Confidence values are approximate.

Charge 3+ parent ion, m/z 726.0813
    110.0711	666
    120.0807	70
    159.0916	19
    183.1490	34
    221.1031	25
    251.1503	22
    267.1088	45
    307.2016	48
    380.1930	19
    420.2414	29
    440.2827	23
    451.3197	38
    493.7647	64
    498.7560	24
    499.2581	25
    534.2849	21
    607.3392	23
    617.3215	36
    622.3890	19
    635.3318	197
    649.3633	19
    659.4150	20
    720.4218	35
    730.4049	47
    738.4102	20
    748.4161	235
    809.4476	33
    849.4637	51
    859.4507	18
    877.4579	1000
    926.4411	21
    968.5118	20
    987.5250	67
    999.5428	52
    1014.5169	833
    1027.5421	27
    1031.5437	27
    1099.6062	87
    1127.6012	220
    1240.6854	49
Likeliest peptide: (tmtpro)-FGLFEELWTAQVK(tmtpro) (prob. 90%)
Mods: a TMTpro tag on the N-terminus and a TMTpro tag on K13; Mass error: -0.2 ppm; Matched intensity: 5%; Cleavages seen: 3 of 12; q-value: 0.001; Neutral mass: 2175.222 Da; Residues whose order the peaks leave open: F1-L3, F4-E6, L7-V12
Matched peaks: 120.0807 (F immonium); 159.0916 (W immonium); 451.3197 (y1); 622.3890 (b3); 999.5428 (a6); 1027.5421 (b6)

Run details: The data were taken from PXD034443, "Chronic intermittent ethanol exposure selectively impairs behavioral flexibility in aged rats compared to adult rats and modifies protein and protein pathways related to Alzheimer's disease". Species: Rattus norvegicus. Experimental condition: material: hippocampus; time: young adult (8 weeks old at start); tmt mix: ethanol gavage and water gavage rats; fraction: 19. Proteolysis was carried out with trypsin. These spectra were measured on Q Exactive HF.